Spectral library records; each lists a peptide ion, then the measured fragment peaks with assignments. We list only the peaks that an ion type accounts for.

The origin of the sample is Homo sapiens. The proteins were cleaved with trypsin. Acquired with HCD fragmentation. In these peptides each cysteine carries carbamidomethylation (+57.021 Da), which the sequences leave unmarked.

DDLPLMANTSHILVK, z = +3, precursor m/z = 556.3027
[129.103,29.6] y1-H2O, [130.087,29.0] y1-NH3, [147.114,39.4] y1
[203.067,50.9] a2, [231.062,100.0] b2, [246.183,30.6] y2
[342.187,26.5] internal-PLM, [359.267,31.1] y3, [609.411,22.1] y5
[662.384,23.7] y12²⁺, [696.442,29.4] y6, [852.404,30.1] b8-H2O
[911.534,38.9] y8, [982.574,59.3] y9, [1113.615,64.2] y10
Probability correct: 99%